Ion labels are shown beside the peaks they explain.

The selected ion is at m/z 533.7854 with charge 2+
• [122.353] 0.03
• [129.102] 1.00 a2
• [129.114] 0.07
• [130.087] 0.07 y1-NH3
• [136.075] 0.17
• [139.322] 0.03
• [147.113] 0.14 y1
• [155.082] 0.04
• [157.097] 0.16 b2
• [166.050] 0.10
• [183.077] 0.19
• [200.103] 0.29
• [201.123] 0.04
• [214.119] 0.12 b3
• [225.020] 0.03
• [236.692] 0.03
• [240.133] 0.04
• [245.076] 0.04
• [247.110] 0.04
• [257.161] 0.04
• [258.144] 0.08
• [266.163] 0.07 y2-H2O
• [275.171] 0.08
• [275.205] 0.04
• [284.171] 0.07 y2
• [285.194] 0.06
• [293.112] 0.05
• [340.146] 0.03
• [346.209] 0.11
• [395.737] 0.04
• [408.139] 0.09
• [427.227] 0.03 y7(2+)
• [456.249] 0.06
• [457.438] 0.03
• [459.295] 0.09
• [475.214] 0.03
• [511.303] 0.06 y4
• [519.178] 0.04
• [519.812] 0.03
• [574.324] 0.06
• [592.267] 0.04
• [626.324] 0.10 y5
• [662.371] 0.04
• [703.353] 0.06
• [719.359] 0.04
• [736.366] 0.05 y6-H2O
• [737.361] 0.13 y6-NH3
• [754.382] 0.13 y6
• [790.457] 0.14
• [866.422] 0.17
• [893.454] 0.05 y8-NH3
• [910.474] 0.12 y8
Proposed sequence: GVGVQDLNHK (prob. 99%)
Modifications: none | Formula: C45H75N15O15 | Monoisotopic mass: 1065.5567 Da | Precursor mass error: -0.4 ppm | Bond coverage: 7 of 9

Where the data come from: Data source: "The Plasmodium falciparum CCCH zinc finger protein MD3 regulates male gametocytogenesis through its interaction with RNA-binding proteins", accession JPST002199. BioID proximity labelling in gametocytes, streptavidin enrichment of biotinylated proteins, then LC-MS/MS proteomics. Digested with trypsin. How were the ions fragmented? By HCD.